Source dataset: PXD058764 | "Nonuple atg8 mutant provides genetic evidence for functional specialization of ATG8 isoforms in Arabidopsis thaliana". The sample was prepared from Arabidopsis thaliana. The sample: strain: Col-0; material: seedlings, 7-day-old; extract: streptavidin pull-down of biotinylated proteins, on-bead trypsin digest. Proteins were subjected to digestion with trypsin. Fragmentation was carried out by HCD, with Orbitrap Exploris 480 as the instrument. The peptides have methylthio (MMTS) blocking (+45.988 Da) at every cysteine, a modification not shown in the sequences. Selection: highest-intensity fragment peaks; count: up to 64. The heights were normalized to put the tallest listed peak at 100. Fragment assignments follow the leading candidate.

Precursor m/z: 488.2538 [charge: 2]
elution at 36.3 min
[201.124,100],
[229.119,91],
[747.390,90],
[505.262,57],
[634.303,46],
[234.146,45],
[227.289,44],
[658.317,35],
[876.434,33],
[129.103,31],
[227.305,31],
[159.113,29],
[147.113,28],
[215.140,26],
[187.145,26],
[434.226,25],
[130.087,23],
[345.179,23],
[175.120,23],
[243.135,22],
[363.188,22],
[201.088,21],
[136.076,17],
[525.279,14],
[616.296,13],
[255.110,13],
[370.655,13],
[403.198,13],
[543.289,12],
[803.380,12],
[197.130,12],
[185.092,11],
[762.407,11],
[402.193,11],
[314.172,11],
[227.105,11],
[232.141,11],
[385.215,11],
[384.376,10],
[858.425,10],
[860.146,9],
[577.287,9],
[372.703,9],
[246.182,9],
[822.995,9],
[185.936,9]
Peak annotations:
- 129.103: y1-18
- 130.087: y1-17
- 147.113: y1
- 201.088: int. EA
- 201.124: a2
- 215.140: int. EL-28
- 229.119: b2
- 234.146: y2
- 243.135: int. EL
- 314.172: int. LEA
- 345.179: y3-18
- 363.188: y3
- 434.226: y4
- 505.262: y5
- 616.296: y6-18
- 634.303: y6
- 747.390: y7
- 858.425: y8-18
- 876.434: y8
Putative IDs:
  VELEAAESK - 0.99
Formula: C41H70N10O17 | Theoretical neutral mass: 974.4920 Da | Cleavages seen: 8 of 8 | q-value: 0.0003